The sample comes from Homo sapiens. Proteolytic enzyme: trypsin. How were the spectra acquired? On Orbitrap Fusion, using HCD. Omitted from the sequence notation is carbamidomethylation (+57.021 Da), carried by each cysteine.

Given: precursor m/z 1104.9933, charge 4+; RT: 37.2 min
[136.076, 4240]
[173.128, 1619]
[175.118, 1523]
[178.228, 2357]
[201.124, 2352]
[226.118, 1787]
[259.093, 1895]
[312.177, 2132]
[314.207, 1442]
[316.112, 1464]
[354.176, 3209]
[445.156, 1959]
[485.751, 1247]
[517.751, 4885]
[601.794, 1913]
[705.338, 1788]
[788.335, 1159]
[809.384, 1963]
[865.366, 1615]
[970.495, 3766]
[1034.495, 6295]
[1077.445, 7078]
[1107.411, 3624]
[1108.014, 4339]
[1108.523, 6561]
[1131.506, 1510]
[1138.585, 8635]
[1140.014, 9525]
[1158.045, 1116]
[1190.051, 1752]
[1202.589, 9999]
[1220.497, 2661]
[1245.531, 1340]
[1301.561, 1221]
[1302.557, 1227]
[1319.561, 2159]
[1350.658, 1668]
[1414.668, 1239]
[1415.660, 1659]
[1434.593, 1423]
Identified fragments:
ion	m/z
Y immonium	136.08
a_2	173.13
y_1	175.12
b_2	201.12
internal-PQ	226.12
internal-EE	259.09
y_2	312.18
b_3	314.21
internal-DAE	316.11
internal-PQQ	354.18
internal-DAEE	445.16
y_10-CH4SO^2+	485.75
y_10^2+	517.75
y_12^2+	601.79
internal-PQQGFF	705.34
b_7	788.34
y_7	809.38
y_10-CH4SO	970.50
y_10	1034.50
b_10	1107.41
y_21-CH4SO^2+	1108.01
y_21-CH4SO^2+ M+1	1108.52
y_21-NH3^2+	1131.51
y_12-CH4SO	1138.59
y_21^2+	1140.01
y_12	1202.59
b_11	1220.50
b_12-H2O	1301.56
b_12-H2O M+1	1302.56
b_12	1319.56
y_14-CH4SO	1350.66
y_14	1414.67
y_14 M+1	1415.66
b_13	1434.59
Call: SLLEDDDM(ox)GDLVDAEEYLVPQQGFFCPDPAPGAGGM(ox)VHHR [very likely]
Mods: oxidation on M8 and oxidation on M36
Calculated mass: 4415.9409 Da
Mass error: +0.7 ppm
Bond coverage: 14 of 39
From protein: Receptor tyrosine-protein kinase erbB-2 (ERBB2, P04626)
Taxon: Homo sapiens
Observed mass: 4415.944 Da
Stretches of unproven order: S1-L2, E4-D7, M8-D10, A14-V19, P20-C26, P27-D28, P29-A30, P31-A33, G34-H38